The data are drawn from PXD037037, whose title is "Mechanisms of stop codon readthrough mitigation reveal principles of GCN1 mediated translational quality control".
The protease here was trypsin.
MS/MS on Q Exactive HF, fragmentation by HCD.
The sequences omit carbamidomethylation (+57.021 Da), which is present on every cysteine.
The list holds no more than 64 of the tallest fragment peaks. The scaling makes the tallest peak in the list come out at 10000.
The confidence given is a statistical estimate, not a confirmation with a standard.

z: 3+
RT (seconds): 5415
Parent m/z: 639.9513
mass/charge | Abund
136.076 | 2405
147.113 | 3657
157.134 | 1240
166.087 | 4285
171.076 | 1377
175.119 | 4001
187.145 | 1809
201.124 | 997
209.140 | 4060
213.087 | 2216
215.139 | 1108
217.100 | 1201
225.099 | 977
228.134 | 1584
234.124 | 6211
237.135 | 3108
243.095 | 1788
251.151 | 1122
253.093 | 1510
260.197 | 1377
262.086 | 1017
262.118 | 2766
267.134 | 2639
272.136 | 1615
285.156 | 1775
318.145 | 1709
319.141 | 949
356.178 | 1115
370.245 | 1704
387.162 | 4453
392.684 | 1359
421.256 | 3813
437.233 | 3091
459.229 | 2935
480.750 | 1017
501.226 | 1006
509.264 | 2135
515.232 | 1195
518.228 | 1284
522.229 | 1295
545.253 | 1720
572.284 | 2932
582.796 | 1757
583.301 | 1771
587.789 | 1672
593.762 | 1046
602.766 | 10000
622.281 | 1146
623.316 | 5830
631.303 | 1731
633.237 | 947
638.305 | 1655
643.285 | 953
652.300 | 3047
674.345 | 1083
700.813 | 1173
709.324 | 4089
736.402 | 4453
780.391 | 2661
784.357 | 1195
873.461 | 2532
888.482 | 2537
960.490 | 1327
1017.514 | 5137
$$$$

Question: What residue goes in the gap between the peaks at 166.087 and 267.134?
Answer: A difference of 101.047 is observed; it matches threonine (T), residue mass 101.048.

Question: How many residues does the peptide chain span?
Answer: Residues: 17.

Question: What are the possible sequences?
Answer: RDN[+0.9840]GKPDFSADVNM[+15.9949]STF
Confidence: confident, 98%

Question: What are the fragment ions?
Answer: 166.087 = y1 | 267.134 = y2 | 272.136 = b2 | 387.162 = b3 | 392.684 = b7++ | 501.226 = b9-NH3++ | 518.228 = PDFSA internal | 545.253 = b10++ | 572.284 = b5 | 593.762 = b11-H2O++ | 602.766 = b11++ | 652.300 = b12++ | 700.813 = b13-NH3++ | 709.324 = b13++ | 784.357 = b7

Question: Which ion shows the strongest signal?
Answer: Identity of m/z 602.766: b11++ - the first 11 residues (RDNGKPDFSAD), charge 2+.

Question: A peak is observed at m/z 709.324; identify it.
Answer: The signal at m/z 709.324 is annotated b13++: the first 13 residues (RDNGKPDFSADVN), charge 2+.

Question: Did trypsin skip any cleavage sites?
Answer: Missed cleavage count: 1; located after R1.